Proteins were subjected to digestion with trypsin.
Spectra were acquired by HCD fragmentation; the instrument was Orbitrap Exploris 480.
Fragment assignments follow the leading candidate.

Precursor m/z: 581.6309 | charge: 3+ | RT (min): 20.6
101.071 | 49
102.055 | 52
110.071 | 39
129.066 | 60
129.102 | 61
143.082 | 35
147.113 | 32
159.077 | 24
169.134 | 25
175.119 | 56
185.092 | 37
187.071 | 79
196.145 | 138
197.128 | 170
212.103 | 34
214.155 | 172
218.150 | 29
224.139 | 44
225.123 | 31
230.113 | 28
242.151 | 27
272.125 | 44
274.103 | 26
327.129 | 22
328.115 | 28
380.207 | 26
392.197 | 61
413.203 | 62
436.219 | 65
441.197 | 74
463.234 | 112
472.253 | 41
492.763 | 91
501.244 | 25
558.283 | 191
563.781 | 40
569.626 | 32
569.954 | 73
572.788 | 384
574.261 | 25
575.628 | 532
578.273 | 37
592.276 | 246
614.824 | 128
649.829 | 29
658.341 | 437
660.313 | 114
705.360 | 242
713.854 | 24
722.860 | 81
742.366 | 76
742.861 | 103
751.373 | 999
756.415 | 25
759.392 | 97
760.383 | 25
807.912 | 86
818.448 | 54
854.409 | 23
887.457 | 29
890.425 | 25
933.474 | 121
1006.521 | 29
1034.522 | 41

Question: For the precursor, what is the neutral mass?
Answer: It is 1741.871 Da, since (m/z − 1.00728) × 3 gives that value.

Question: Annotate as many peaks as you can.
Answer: 175.119 [y1], 578.273 [y5], 436.219 [y7²⁺], 492.763 [y8²⁺], 558.283 [y9²⁺], 614.824 [y10²⁺], 658.341 [y11²⁺], 722.860 [y12²⁺], 751.373 [y13²⁺], 807.912 [y14²⁺], 242.151 [b2], 854.409 [y7-NH3], 649.829 [y11-NH3²⁺], 713.854 [y12-H2O²⁺], 742.366 [y13-H2O²⁺], 742.861 [y13-NH3²⁺], 224.139 [b2-H2O], 225.123 [b2-NH3], 101.071 [a1], 214.155 [a2], 575.628 [parent-H2O³⁺], 159.077 [internal GE-CO], 187.071 [internal GE], 274.103 [internal GES], 102.055 [imm E], 110.071 [imm H]

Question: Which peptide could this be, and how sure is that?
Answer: QIGESLMLHRGMNTR
Confidence: confident